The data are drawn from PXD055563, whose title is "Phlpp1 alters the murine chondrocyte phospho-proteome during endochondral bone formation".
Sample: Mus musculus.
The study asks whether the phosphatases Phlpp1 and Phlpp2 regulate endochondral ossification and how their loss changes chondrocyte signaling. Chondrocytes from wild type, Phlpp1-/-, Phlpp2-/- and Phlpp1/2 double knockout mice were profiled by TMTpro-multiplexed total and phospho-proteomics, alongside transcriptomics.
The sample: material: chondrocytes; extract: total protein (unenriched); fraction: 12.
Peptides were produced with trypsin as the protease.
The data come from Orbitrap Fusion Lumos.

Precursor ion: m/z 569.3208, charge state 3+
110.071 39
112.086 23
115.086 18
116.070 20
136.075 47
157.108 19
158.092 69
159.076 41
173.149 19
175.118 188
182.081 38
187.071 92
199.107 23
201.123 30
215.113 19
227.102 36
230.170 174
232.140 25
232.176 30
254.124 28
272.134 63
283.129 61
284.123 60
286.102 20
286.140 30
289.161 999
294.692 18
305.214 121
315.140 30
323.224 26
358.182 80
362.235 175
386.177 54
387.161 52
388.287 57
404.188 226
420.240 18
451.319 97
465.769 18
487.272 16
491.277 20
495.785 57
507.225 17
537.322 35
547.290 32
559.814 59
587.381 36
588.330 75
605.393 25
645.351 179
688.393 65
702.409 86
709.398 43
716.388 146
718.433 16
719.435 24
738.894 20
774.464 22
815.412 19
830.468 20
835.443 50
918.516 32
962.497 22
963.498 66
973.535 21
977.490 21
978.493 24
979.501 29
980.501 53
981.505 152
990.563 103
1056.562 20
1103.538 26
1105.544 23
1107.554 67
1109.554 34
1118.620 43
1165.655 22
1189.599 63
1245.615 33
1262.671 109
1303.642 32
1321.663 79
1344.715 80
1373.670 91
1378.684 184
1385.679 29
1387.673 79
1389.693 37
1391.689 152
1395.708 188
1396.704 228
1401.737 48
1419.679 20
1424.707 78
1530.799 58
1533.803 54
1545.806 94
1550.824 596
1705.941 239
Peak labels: y(1) at 175.118 | y(2) at 232.140 | y(3) at 289.161 | y(4) at 404.188 | y(7) at 990.563 | y(7)++ at 495.785 | y(9) at 1118.620 | y(9)++ at 559.814 | y(11) at 1344.715 | b(1) at 362.235 | b(3) at 588.330 | b(4) at 645.351 | b(5) at 716.388 | b(9)++ at 709.398 | y(1)-H2O at 157.108 | y(1)-NH3 at 158.092 | y(2)-NH3 at 215.113 | y(3)-NH3 at 272.134 | y(4)-H2O at 386.177 | y(4)-NH3 at 387.161 | y(7)-NH3 at 973.535 | y(7)-NH3++ at 487.272 | a(5) at 688.393 | precursor at 1705.941 | internal-PEG at 284.123 | internal-PGK[TMTpro] at 587.381 | internal-PGK[TMTpro]D at 702.409 | imm R-NH3 at 112.086 | whole tag at 305.214
Proposed peptide: [TMTpro]-GPEGAPGK[TMTpro]DGGR
Confidence: 99%
Molecular formula: C60[13C]14H122N18[15N]4O23; Explained intensity: 44%; Bonds covered: 8 of 11; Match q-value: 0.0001; From protein: Collagen alpha-1(II) chain (Col2a1, P28481); Taxon: Mus musculus; Neutral mass: 1704.941 Da; Stretches of unproven order: P2-E3, P6-K8